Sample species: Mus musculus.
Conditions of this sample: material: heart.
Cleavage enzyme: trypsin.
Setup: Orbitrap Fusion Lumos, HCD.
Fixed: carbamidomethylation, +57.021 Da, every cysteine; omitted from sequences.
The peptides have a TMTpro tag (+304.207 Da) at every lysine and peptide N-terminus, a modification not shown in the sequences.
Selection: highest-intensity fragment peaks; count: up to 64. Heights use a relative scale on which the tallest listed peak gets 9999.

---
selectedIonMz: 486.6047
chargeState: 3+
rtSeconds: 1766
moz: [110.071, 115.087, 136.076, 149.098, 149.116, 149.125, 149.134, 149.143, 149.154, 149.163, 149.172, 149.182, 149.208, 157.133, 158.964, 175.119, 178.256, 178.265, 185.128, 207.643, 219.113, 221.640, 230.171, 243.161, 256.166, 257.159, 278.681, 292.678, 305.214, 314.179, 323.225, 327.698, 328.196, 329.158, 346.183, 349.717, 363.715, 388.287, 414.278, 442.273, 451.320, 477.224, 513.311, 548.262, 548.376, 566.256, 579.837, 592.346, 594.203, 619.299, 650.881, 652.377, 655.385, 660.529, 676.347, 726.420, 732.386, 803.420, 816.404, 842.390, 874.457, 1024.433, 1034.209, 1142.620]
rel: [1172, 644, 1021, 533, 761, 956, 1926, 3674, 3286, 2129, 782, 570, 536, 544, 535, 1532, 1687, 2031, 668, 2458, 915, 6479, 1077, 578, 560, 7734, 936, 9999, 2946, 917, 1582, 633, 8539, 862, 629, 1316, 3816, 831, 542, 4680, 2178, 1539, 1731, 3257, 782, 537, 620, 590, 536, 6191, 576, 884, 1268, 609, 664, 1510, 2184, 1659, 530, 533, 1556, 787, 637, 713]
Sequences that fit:
* HAAAALAAMNGR, almost certain
Calculated monoisotopic mass: 1456.7894 Da
Precursor mass error: +2.0 ppm
Intensity explained: 62%
Fragment assignments:
ion	m/z
y1	175.119
y3	346.183
y4	477.224
y5	548.262
y6	619.299
y7	732.386
y8	803.420
y9	874.457
b1	442.273
b1(2+)	221.640
b2	513.311
b2(2+)	257.159
b3(2+)	292.678
b4	655.385
b4(2+)	328.196
b5	726.420
b5(2+)	363.715
y3-17	329.158
a1	414.278
internal-AL-28	157.133
internal-AL	185.128
internal-AAL	256.166
imm. H	110.071
cleaved tag	305.214